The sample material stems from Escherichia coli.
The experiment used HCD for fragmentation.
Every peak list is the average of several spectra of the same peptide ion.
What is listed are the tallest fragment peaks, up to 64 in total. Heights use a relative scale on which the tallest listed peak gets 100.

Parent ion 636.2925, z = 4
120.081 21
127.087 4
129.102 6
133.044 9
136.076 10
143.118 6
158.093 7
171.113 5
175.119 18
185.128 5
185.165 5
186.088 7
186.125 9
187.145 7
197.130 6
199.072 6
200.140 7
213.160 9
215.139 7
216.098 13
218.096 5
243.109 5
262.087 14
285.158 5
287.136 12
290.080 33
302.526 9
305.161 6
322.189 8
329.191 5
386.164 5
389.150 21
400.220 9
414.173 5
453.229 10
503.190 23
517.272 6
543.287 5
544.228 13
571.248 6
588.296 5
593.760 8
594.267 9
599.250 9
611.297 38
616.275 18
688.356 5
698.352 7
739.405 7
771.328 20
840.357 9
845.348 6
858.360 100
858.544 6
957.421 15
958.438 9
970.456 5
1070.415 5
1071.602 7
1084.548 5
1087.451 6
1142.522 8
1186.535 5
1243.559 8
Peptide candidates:
1) C[Carbamidomethyl]EVNINDQNVITNAVSC[Carbamidomethyl]GTMFR (almost certain)
Molecular formula: C103H168N32O37S3 | Protein: Hydrogenase-1 large chain (hyaB, P0ACD8) | Position in protein: 33-54 | Order not shown by the fragments: C1-E2, N6-D7, Q8-N9, V10-I11, N13-A14, G18-T19
Identified fragments: y1 at 175.119; y2 at 322.189; y3 at 453.229; y5 at 611.297; y6 at 771.328; y6²⁺ at 386.164; y7 at 858.360; y8 at 957.421; y10 at 1142.522; y11 at 1243.559; b2 at 290.080; b3 at 389.150; b4 at 503.190; b5 at 616.275; b7 at 845.348; b9 at 1087.451; y1-NH3 at 158.093; y2-NH3 at 305.161; y5-NH3 at 594.267; y7-H2O at 840.357; b5-NH3 at 599.250; b9-NH3 at 1070.415; a1 at 133.044; a2 at 262.087; int(AV-CO) at 143.118; int(AV) at 171.113; int(VI-CO) at 185.165; int(NA) at 186.088; int(IT-CO) at 187.145; int(IT-H2O) at 197.130; int(VI) at 213.160; int(IT) at 215.139; int(TN) at 216.098; int(QN) at 243.109; int(NAV) at 285.158; int(TNA) at 287.136; int(ITNA) at 400.220; imm F at 120.081; y8+i at 958.438